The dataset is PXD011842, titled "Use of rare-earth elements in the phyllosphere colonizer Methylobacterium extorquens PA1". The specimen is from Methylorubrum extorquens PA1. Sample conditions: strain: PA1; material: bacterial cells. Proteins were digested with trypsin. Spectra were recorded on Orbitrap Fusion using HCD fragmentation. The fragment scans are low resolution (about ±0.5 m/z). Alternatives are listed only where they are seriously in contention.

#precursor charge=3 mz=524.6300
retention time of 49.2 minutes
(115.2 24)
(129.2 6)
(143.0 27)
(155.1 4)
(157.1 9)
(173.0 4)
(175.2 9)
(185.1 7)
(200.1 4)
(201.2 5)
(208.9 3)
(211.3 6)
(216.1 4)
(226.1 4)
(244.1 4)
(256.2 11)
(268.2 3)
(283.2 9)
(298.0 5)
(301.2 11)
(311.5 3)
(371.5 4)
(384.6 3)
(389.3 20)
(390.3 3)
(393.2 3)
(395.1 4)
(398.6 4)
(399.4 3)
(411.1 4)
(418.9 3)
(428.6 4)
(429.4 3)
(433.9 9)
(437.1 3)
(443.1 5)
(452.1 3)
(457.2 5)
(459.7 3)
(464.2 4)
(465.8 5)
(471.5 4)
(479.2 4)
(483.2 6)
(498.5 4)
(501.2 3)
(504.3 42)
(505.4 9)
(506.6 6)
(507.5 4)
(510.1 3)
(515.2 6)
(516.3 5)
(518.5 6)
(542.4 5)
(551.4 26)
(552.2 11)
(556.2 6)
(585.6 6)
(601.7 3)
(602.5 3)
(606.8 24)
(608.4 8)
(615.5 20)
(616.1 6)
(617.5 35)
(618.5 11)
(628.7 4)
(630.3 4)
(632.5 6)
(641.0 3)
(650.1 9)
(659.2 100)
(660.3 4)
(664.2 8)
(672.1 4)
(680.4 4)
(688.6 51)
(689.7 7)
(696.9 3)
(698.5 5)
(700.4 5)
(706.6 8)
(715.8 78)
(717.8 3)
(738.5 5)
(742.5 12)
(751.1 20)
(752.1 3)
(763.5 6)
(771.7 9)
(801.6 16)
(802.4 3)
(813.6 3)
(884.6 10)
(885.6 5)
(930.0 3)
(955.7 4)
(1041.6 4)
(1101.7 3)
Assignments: 175.2 y1+ +R; 389.3 y3+ +TI; 504.3 y4+ +D; 617.5 y5+ +I; 688.6 y6+ +A; 801.6 y7+ +L; 1101.7 y10+ +GDK; 551.4 y10++; 615.5 y11++ +Q; 659.2 y12++ +S; 715.8 y13++ +L; 751.1 y14++ +A; 143.0 b2+ +AA; 256.2 b3+ +L; 884.6 b9+; 157.1 y1-H2O+; 650.1 y12-H2O++; 115.2 a2+; 433.9 b9-H2O++ or y12-H2O+++; 390.3 y3+ isotope; 505.4 y4+ isotope; 618.5 y5+ isotope; 689.7 y6+ isotope; 885.6 b9+ isotope
Interpretation: AALSQGDKLAIDTIR
ID confidence: 99%
Theoretical neutral mass: 1570.8679 Da
Precursor mass error: +0.2 ppm
Matched intensity: 59%
Cleavages seen: 11 of 14
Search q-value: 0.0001
Source protein: Transketolase (tkt, A0AAX3WE77)
Organism: Methylorubrum extorquens
Observed mass: 1570.868 Da